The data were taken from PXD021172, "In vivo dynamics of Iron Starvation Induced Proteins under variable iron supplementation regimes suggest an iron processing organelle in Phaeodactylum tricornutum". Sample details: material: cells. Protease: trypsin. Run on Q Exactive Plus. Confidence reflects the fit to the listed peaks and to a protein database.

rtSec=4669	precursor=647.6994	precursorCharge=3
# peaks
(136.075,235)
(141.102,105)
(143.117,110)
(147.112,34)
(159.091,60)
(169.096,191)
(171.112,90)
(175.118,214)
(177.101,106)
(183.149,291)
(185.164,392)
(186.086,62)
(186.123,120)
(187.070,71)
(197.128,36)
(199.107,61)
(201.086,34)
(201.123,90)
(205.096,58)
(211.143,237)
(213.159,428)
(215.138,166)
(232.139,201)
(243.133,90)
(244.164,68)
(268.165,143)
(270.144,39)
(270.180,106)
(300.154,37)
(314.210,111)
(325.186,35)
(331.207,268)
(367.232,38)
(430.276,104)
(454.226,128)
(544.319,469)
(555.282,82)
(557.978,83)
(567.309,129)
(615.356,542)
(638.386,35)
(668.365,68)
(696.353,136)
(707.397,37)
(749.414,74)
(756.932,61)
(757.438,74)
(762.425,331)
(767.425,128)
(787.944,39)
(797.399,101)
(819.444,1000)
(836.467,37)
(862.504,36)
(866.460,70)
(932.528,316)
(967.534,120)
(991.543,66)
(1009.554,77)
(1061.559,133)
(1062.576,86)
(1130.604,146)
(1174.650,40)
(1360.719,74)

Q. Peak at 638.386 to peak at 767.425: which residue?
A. Gap: 129.039 | Match: glutamate (E) | Residue mass: 129.043

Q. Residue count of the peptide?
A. Number of residues: 19.

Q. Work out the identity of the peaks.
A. int. PA-CO = 141.102, int. AV-CO = 143.117, int. PA = 169.096, int. AV = 171.112, y1 = 175.118, int. GF-CO = 177.101, a2 = 185.164, int. AN = 186.086, int. GE = 187.070, int. LT-H2O = 197.128, int. TP = 199.107, int. GF = 205.096, b2 = 213.159, int. LT = 215.138, y2 = 232.139, int. EL = 243.133, int. PAV = 268.165, int. TPA = 270.144, int. GEL = 300.154, b3 = 314.210, int. PAVG = 325.186, y3 = 331.207, y4 = 430.276, int. PAVGE = 454.226, y5 = 544.319, int. PAVGEL = 567.309, y6 = 615.356, b7 = 638.386, b8-H2O = 749.414, y7 = 762.425, b8 = 767.425, y8 = 819.444, b9-H2O = 862.504, y9 = 932.528, b10-H2O = 991.543, b10 = 1009.554, y10 = 1061.559, y11 = 1174.650, y13 = 1360.719

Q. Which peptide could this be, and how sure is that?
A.
* VLTPAVGELELGFANVVGR [99%]

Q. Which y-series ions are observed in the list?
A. y1, y2, y3, y4, y5, y6, y7, y8, y9, y10, y11 and y13.

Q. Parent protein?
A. Thioredoxin domain-containing protein (PHATRDRAFT_49153, B7G9N6), residues 374 to 392.